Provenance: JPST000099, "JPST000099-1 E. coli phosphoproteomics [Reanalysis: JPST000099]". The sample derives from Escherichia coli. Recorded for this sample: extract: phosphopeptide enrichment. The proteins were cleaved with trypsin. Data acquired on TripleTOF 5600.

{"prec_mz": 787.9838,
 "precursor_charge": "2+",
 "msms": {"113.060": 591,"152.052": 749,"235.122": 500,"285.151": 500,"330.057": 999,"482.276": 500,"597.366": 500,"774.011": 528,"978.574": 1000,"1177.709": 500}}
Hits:
1) GQVLAKPGTIKPHTK | highly likely
Modified residues: none
Share of listed intensity explained: 47%
Backbone bonds with an ion: 4 of 14
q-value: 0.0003
Measured neutral mass: 1573.953 Da
Stretches of unproven order: G1-V3, A5-K6, P7-K11, P12-K15
Fragment annotation: b3 (285.15) | y4 (482.28) | b6 (597.37) | y9 (978.57) | y11 (1177.71)